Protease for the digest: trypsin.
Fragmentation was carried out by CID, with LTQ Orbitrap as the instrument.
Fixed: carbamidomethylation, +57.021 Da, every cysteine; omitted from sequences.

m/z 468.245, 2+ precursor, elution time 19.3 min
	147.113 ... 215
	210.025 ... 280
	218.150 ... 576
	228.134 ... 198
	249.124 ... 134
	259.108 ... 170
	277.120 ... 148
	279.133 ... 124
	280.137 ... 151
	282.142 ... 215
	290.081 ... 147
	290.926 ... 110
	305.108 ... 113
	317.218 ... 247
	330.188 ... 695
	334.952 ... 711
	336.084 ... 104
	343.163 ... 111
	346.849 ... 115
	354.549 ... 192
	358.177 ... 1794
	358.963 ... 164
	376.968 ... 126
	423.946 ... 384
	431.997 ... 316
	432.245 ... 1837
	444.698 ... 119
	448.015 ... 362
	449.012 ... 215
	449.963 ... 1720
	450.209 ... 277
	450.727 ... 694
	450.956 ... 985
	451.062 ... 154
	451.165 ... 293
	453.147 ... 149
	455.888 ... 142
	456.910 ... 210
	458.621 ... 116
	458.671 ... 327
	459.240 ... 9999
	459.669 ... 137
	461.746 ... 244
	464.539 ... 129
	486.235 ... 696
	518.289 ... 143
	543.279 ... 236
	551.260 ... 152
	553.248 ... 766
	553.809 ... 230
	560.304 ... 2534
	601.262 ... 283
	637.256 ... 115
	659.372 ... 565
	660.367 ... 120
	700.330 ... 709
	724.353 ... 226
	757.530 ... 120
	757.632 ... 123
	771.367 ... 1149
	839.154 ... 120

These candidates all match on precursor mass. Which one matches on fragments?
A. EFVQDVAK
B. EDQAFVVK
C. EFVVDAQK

A fits best.

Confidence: 99%
Peaks accounted for: 147.11 [y1], 218.15 [y2], 228.13 [VQ internal], 249.12 [a2], 259.11 [b2-H2O], 277.12 [b2], 317.22 [y3], 330.19 [y6++], 343.16 [VQD internal], 358.18 [b3-H2O], 432.25 [y4], 459.24 [p-H2O++], 486.24 [b4-H2O], 543.28 [y5-NH3], 560.30 [y5], 601.26 [b5-H2O], 659.37 [y6], 700.33 [b6-H2O], 771.37 [b7-H2O]